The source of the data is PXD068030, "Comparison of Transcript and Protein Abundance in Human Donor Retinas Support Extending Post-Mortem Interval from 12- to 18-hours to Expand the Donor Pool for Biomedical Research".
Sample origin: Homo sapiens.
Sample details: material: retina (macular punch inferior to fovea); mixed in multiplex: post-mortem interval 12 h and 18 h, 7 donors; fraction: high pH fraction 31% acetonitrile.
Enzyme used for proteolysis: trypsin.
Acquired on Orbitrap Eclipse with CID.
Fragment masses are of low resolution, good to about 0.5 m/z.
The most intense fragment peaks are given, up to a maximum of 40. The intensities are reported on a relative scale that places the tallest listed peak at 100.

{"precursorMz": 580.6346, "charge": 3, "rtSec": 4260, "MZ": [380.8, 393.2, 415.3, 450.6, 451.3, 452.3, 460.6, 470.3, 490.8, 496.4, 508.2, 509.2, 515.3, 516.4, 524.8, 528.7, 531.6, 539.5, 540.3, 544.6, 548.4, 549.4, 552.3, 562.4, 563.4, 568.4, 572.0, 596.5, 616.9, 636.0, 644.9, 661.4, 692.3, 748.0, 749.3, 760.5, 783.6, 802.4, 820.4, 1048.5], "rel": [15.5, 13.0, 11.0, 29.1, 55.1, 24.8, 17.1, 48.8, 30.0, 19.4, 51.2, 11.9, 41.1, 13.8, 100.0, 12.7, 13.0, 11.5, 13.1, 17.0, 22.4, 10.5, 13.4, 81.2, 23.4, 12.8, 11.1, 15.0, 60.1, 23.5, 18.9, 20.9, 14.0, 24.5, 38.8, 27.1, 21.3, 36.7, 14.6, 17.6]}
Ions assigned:
y3 393.2
y4 508.2
y6 692.3
y7 749.3
y8 820.4
y9^2 490.8
y10^2 540.3
b2 548.4
b3 661.4
b4 760.5
b6^2 496.4
b7 1048.5
b7^2 524.8
b9^2 616.9
b11^2 748.0
b12^2 783.6
y4 M+1 509.2
b2 M+1 549.4
Proposed peptide: (+304.21)-WGLVC(+57.02)AGLADM(+15.99)AR
Confidence: confident
Modifications: a TMTpro tag on the N-terminus, carbamidomethylation on C5 and oxidation on M11 | Formula: C69[13C]7H123N19[15N]2O21S2 | Protein: Mitochondrial pyruvate carrier 2 (MPC2, O95563) | Taxon: Homo sapiens | Measured neutral mass: 1738.882 Da | Stretches of unproven order: W1-G2, L8-A9